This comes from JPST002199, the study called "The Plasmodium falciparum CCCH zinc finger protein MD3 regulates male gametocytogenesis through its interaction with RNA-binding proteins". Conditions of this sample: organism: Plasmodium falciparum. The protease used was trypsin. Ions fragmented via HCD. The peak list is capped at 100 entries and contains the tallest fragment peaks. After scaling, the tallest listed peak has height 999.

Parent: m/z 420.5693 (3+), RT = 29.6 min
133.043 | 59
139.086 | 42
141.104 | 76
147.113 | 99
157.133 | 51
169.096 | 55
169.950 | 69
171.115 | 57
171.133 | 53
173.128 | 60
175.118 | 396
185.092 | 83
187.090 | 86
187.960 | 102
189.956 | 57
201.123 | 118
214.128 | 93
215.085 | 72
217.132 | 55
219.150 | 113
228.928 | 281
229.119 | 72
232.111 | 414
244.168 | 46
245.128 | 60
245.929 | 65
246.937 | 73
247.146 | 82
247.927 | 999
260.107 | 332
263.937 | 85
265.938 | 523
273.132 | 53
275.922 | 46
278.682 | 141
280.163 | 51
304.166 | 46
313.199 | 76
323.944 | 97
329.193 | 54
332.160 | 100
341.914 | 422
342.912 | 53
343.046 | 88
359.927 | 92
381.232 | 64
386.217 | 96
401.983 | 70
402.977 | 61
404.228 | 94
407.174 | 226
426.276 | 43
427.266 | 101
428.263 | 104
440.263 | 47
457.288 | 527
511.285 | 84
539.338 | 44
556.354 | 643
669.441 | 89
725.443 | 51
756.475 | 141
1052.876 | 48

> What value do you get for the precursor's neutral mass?
Evaluating 3 × (m/z − 1.00728) gives 1258.686 Da.

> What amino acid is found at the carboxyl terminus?
Lysine, K.

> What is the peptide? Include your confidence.
C(cam)VFPSIVGRPK - confident, 99%

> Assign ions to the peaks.
a1+ 133.043
y1+ 147.113
a2+ 232.111
y2+ 244.168
b2+ 260.107
y5++ 278.682
int VGR 313.199
int FPS 332.160
b3+ 407.174
y8++ 427.266
y4-NH3+ 440.263
y4+ 457.288
y5+ 556.354
y6+ 669.441
y7+ 756.475

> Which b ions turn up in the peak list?
b2 and b3.

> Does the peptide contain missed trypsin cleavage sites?
There are none.